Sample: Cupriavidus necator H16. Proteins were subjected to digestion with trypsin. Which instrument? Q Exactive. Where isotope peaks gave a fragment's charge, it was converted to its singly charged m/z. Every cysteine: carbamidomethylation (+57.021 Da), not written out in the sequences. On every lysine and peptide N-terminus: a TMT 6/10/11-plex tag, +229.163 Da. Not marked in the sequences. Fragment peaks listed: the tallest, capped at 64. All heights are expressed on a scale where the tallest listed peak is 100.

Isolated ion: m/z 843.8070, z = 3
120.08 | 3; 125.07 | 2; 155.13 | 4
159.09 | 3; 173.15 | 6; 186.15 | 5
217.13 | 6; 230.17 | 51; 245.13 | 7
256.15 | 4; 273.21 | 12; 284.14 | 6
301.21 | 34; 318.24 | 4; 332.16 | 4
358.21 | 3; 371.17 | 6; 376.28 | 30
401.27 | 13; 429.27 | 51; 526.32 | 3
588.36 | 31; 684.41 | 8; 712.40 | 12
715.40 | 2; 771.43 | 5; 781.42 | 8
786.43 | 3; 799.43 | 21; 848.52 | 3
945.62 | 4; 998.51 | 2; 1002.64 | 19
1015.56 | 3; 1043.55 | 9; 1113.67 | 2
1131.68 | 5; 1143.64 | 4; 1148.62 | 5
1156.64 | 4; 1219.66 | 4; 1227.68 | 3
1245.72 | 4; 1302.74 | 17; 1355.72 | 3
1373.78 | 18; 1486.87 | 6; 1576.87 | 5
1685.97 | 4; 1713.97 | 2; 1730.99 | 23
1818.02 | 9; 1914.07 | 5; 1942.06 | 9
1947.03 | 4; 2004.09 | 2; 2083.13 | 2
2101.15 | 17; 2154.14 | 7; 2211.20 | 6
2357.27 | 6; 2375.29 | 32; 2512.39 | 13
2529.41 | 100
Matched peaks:
- 2529.41: precursor
- 230.17: cleaved tag
- 429.27: b2
- 301.21: b1
- 588.36: y3
- 376.28: y1
- 1730.99: y12
- 799.43: b5
- 1002.64: y5
- 1373.78: y9
- 2101.15: y15
- 1302.74: y8
- 401.27: a2
- 712.40: b4
- 273.21: a1
- 1818.02: y13
- 1043.55: b7
- 1942.06: b14
- 684.41: a4
- 781.42: b5-H2O
- 2154.14: b16
- 245.13: PF internal
- 371.17: PWS internal
- 2211.20: y16-H2O
- 284.14: PW internal
- 1486.87: y10
- 217.13: PF-CO internal
- 1131.68: y6
- 1914.07: a14
- 771.43: a5
- 1245.72: y7
- 1156.64: b8
- 256.15: PW-CO internal
- 332.16: SPF internal
- 945.62: y4
- 159.09: imm W
- 526.32: b3
- 120.08: imm F
- 358.21: PFI internal
- 1015.56: a7
- 1227.68: b9
- 2004.09: y14
- 1713.97: y12-NH3
- 1113.67: y6-H2O
- 2083.13: y15-H2O
Candidate: AQPWSPFIAGNEGKPDK (prob. 99%)
Modifications: only the fixed ones; Molecular formula: C108[13C]12H184N25[15N]3O31; Backbone bonds with an ion: 14 of 16